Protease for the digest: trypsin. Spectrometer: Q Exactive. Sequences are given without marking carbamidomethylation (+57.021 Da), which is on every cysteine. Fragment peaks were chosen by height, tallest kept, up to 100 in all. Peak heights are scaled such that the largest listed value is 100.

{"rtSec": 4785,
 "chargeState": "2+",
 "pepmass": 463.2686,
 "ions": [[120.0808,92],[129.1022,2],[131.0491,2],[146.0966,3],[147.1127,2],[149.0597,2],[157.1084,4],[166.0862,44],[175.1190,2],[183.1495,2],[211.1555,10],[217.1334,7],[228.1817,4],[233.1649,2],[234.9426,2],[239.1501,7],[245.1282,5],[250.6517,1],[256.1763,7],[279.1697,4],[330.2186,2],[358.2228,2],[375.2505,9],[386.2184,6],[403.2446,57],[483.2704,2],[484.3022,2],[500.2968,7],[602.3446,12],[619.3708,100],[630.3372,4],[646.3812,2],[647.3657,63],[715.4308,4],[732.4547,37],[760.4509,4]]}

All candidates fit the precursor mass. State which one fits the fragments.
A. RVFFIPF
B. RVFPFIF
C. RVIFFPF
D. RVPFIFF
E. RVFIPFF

Candidate B. Matches among the b and y ions: 4 for A, 8 for B, 3 for C, 5 for D and 4 for E.

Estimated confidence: almost certain, 99%
Annotated peaks: 120.08 [imm(F)] | 166.09 [y1] | 217.13 [int FP-CO] | 228.18 [a2] | 239.15 [b2-NH3] | 245.13 [int FP] | 250.65 [b4++] | 256.18 [b2] | 279.17 [y2] | 375.25 [a3] | 386.22 [b3-NH3] | 403.24 [b3] | 483.27 [b4-NH3] | 500.30 [b4] | 619.37 [a5] | 630.34 [b5-NH3] | 647.37 [b5] | 732.45 [a6] | 760.45 [b6]